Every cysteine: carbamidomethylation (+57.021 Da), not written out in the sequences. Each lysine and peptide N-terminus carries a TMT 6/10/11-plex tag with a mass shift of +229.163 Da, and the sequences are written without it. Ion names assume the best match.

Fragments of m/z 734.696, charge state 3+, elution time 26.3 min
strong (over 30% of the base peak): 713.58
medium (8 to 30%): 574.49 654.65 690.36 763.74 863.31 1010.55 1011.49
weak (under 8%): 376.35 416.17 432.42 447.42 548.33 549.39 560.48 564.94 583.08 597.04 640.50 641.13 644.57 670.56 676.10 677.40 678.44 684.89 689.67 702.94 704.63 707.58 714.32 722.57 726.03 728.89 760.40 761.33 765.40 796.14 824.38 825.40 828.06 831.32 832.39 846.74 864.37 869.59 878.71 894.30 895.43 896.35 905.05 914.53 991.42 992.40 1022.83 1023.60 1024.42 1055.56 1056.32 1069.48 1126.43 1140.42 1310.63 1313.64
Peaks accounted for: 376.35 y(1) +K | 548.33 y(3) +TA | 677.40 y(4) +E | 824.38 y(5) +M[+15.9949] | 895.43 y(6) +A | 1055.56 y(7) +C | 597.04 y(8)^2 +H | 670.56 y(9)^2 +F | 707.58 b(4) | 863.31 b(6) +GV | 1010.55 b(7) +F | 574.49 b(8)^2 +H | 654.65 b(9)^2 +C | 763.74 b(11)^2 +AM[+15.9949] | 828.06 b(12)^2 +E | 549.39 y(3) M+1 | 678.44 y(4) M+1 | 825.40 y(5) M+1 | 864.37 b(6) M+1 | 896.35 y(6) M+1
Match: GEYQGVFHCAM[+15.9949]ETAK, high, 99%
Theoretical neutral mass: 2201.0651 Da
Cleavages seen: 9 of 14
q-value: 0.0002
Species: Mus musculus

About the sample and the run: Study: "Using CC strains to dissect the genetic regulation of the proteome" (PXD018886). This one is from Mus musculus. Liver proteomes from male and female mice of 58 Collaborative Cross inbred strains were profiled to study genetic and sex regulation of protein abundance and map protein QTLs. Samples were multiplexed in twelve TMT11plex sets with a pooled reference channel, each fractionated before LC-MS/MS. Sample details: material: liver; strain: Collaborative Cross inbred strains (mixed); mixed: 10 Collaborative Cross mice of both sexes plus pooled reference channel. The peptides result from digestion with trypsin. Note that the data were acquired on Orbitrap Fusion Lumos with CID fragmentation. Expect fragment mass errors of up to 0.5 m/z.